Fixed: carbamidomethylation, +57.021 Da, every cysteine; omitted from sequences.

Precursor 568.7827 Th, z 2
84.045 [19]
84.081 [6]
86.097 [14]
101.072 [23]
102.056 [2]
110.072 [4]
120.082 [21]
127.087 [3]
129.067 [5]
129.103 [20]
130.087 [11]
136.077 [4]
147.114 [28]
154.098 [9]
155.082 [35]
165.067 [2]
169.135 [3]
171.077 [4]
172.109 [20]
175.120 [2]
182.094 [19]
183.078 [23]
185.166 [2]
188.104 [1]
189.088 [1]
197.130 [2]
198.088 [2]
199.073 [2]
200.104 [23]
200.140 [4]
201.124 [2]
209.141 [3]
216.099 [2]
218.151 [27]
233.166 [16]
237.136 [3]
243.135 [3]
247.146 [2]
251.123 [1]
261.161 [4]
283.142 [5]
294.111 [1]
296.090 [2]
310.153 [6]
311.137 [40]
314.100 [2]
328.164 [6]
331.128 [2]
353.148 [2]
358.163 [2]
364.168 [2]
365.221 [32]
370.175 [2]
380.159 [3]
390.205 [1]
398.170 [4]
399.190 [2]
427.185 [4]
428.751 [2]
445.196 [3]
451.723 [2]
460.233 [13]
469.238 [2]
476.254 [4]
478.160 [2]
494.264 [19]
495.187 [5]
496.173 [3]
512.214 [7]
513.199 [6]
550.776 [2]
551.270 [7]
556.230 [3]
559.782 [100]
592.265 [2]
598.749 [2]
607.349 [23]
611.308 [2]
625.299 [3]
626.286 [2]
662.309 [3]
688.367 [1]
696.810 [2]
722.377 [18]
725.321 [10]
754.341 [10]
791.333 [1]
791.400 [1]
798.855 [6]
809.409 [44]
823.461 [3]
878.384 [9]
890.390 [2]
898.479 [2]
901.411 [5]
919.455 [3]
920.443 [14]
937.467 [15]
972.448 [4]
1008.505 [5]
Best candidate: QAQSDLEFAK, 99%
Calculated mass: 1135.5510 Da | Explained intensity: 77% | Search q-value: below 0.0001
Interpreted peaks: 84.045 (imm E-H2O) | 84.081 (imm K-NH3) | 86.097 (imm L/I) | 101.072 (a_1) | 102.056 (imm E) | 120.082 (imm F) | 129.103 (y_1-H2O) | 130.087 (y_1-NH3) | 147.114 (y_1) | 172.109 (a_2) | 182.094 (b_2-H2O) | 183.078 (b_2-NH3) | 188.104 (internal-QS-CO) | 198.088 (internal-QS-H2O) | 200.104 (b_2) | 200.140 (y_2-H2O) | 201.124 (y_2-NH3) | 216.099 (internal-QS) | 218.151 (y_2) | 243.135 (internal-LE) | 310.153 (b_3-H2O) | 311.137 (b_3-NH3) | 328.164 (b_3) | 331.128 (internal-QSD) | 358.163 (internal-DLE) | 365.221 (y_3) | 390.205 (internal-LEF) | 398.170 (b_4-NH3) | 445.196 (internal-SDLE) | 460.233 (y_8-H2O++) | 469.238 (y_8++) | 476.254 (y_4-H2O) | 494.264 (y_4) | 512.214 (b_5-H2O) | 513.199 (b_5-NH3) | 559.782 (prec-H2O++) | 607.349 (y_5) | 625.299 (b_6-H2O) | 626.286 (b_6-NH3) | 722.377 (y_6) | 754.341 (b_7-H2O) | 791.400 (y_7-H2O) | 809.409 (y_7) | 901.411 (b_8-H2O) | 919.455 (y_8-H2O) | 920.443 (y_8-NH3) | 937.467 (y_8) | 972.448 (b_9-H2O) | 1008.505 (y_9)

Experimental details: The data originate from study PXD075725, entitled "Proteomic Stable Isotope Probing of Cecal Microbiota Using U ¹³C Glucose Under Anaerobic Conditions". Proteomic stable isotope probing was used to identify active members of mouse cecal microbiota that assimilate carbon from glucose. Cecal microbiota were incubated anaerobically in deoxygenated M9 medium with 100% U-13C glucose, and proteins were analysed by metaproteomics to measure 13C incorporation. Sample conditions: organism: mouse cecal microbiota; treatment: 100% U-13C glucose labelling; medium: deoxygenated M9 medium with 0.3 g/L sodium thioglycolate; setting: anaerobic incubation. The digesting enzyme was trypsin. Measured on Orbitrap Fusion Lumos (HCD).